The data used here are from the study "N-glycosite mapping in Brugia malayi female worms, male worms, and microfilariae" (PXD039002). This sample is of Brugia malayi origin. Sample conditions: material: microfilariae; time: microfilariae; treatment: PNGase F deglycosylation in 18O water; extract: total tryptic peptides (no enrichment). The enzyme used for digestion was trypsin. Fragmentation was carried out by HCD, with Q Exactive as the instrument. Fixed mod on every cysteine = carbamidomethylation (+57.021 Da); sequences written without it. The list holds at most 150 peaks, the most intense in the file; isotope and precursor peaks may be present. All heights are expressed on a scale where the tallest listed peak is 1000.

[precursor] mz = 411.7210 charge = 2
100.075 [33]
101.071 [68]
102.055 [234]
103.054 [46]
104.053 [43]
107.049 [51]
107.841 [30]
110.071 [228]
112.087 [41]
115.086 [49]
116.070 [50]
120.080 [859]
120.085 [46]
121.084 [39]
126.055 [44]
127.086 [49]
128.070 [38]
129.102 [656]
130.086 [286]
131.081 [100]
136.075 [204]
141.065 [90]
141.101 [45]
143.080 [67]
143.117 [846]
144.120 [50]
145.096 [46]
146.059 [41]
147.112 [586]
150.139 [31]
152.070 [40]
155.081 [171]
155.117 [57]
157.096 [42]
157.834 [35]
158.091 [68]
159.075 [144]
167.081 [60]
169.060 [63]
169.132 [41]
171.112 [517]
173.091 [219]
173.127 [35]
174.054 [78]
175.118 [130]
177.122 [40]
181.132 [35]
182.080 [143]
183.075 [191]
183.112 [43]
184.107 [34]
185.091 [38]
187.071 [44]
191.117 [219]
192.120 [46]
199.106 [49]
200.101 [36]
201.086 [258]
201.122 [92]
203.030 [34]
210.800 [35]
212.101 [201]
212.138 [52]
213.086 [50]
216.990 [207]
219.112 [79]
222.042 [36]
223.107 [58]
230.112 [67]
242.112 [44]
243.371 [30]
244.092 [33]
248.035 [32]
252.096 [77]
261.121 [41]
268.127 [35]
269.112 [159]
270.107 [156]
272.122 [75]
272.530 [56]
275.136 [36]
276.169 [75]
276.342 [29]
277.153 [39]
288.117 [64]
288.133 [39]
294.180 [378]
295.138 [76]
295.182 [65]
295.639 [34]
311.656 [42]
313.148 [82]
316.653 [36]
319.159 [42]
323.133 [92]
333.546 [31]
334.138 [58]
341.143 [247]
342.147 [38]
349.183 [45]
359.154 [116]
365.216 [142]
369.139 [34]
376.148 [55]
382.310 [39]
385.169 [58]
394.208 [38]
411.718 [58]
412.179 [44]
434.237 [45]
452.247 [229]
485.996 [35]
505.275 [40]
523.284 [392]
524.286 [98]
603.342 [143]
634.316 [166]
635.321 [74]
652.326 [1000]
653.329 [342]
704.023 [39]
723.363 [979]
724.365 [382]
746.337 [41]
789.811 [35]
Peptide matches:
1) VAEASAFK: 99%
Modifications: none | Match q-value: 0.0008 | Precursor neutral mass: 821.427 Da | Specificity: one end was not made by the enzyme
Fragment matches: y1 = 147.112 | y2 = 294.180 | y3 = 365.216 | y4 = 452.247 | y5 = 523.284 | y6 = 652.326 | y7 = 723.363 | b2 = 171.112 | y1-H2O = 129.102 | y1-NH3 = 130.086 | y2-H2O = 276.169 | y2-NH3 = 277.153 | y4-H2O = 434.237 | y5-H2O = 505.275 | y6-H2O = 634.316 | a2 = 143.117 | prec++ = 411.718 | internal-AS-CO = 131.081 | internal-AS-H2O = 141.065 | internal-AS = 159.075 | internal-AE-CO = 173.091 | internal-AE-H2O = 183.075 | internal-AF-CO = 191.117 | internal-AE = 201.086 | internal-ASA-H2O = 212.101 | internal-AF = 219.112 | internal-ASA = 230.112 | internal-EAS-H2O = 270.107 | internal-AEA = 272.122 | internal-EAS = 288.117 | internal-AEAS = 359.154 | immonium E = 102.055 | immonium F = 120.080 | immonium F 13C = 121.084 | a2 13C = 144.120 | internal-AF-CO 13C = 192.120 | y2 13C = 295.182 | y5 13C = 524.286 | y6-H2O 13C = 635.321 | y6 13C = 653.329 | y7 13C = 724.365